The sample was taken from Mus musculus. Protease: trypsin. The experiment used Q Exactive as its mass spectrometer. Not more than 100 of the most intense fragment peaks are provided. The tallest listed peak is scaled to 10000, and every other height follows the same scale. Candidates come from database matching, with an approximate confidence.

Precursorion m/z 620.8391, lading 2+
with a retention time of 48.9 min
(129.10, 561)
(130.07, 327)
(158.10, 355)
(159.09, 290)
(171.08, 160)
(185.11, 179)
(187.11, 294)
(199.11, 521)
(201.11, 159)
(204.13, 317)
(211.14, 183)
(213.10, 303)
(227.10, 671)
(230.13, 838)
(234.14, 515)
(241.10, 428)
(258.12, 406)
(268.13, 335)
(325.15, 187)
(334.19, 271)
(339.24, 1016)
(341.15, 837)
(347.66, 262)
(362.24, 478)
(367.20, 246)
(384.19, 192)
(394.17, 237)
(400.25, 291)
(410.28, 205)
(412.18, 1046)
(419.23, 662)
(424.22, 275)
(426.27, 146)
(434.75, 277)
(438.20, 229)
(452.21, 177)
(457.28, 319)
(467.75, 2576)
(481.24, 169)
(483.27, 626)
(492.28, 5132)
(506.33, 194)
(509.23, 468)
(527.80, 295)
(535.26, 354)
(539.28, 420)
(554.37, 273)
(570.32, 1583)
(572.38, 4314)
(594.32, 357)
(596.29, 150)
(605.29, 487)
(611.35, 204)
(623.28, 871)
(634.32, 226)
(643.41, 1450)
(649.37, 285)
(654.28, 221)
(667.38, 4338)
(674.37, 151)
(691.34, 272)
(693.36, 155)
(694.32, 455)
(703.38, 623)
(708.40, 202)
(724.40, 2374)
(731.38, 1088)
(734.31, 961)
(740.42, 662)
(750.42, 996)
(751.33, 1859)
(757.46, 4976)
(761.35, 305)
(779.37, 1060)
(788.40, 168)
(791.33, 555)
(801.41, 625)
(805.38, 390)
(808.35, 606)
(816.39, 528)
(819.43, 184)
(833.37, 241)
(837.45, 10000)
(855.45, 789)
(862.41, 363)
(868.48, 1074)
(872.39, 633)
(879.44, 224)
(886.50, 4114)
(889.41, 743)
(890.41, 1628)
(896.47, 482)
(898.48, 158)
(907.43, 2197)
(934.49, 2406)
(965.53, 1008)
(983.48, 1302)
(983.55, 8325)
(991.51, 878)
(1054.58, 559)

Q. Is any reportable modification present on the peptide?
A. No modification to report.

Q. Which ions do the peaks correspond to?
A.
m/z 234.14: y2+
m/z 362.24: y3+
m/z 572.38: y5+
m/z 643.41: y6+
m/z 757.46: y7+
m/z 886.50: y8+
m/z 983.55: y9+
m/z 492.28: y9++
m/z 1054.58: y10+
m/z 527.80: y10++
m/z 258.12: b2+
m/z 879.44: b8+
m/z 129.10: y1-H2O+
m/z 554.37: y5-H2O+
m/z 740.42: y7-NH3+
m/z 868.48: y8-H2O+
m/z 434.75: y8-H2O++
m/z 965.53: y9-H2O+
m/z 483.27: y9-H2O++
m/z 862.41: b8-NH3+
m/z 230.13: a2+
m/z 339.24: internal PLK
m/z 341.15: internal PEN
m/z 410.28: internal APLK
m/z 412.18: internal APEN
m/z 426.27: internal PLKS
m/z 159.09: immonium W

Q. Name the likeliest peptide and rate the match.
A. WAPENAPLKSK
How sure: 0.99
Other contenders: none found

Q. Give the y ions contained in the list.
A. y2, y3, y5, y6, y7, y8, y9 and y10.

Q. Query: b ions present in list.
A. b2 and b8.